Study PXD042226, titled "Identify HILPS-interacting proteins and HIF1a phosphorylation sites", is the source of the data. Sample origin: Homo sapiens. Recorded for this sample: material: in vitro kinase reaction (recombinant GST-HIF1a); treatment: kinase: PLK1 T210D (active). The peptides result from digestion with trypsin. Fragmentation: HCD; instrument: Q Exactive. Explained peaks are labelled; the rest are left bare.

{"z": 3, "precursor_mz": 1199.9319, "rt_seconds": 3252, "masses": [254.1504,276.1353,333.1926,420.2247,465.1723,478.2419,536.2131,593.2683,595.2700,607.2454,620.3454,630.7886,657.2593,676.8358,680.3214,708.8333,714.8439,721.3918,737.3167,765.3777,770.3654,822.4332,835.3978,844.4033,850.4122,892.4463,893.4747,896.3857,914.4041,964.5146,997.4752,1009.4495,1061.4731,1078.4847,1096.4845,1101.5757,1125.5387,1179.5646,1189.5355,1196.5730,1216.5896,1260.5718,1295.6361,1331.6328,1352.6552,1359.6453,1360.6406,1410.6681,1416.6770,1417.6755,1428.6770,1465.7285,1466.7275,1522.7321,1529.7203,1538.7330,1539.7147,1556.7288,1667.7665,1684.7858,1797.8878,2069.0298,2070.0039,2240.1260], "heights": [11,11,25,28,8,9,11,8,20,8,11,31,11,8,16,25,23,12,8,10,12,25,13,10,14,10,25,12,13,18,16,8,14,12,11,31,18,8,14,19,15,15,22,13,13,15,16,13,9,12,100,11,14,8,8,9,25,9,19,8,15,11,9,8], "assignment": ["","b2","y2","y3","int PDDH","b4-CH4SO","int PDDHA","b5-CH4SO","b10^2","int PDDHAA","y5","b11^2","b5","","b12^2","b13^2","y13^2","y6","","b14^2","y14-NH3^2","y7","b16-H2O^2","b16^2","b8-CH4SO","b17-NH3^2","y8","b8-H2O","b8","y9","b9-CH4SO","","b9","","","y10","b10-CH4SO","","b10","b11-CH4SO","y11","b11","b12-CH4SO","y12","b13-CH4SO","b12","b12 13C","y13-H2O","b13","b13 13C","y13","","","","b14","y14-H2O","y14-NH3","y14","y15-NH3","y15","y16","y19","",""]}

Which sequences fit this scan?
#1 KM(ox)EHDGSLFQAVGIGTLLQQPDDHAATTSLSWK - 99%

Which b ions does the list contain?
b2, b5, b8, b9, b10, b11, b12, b13, b14 and b16.